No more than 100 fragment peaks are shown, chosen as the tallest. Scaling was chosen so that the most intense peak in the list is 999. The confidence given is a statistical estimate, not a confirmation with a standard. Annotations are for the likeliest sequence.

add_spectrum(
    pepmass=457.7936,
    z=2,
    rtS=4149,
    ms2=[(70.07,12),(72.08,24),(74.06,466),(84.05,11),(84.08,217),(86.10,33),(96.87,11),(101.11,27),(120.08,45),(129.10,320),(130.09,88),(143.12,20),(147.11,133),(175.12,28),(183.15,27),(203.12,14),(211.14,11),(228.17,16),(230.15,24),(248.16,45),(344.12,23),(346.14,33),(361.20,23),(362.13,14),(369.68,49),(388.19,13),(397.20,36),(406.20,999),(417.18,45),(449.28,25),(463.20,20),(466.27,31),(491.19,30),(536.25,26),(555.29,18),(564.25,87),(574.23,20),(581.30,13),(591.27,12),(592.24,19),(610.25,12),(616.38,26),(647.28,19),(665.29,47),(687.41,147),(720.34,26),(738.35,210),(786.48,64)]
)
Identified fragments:
  72.08 imm V
  84.05 imm Q-NH3
  84.08 imm K-NH3
  86.10 imm L/I
  101.11 a1
  175.12 y1
  211.14 b2-NH3
  228.17 b2
  449.28 precursor-NH3(2+)
  616.38 y5
  687.41 y6
  786.48 y7
Proposed peptide: KVASLLQR
Estimated confidence: 90%
Next best: none close
Molecular formula: C40H75N13O11
Theoretical neutral mass: 913.5709 Da
Precursor error: +1.9 ppm
Explained intensity: 17%
Bond coverage: 4 of 7
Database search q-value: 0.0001
Observed mass: 913.573 Da
Residues whose order the peaks leave open: S4-Q7

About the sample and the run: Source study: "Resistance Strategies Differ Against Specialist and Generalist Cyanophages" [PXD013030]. Experimental condition: organism: Synechococcus; treatment: cyanophage infection. The digestion used trypsin. MS instrument: Q Exactive | fragmentation: HCD.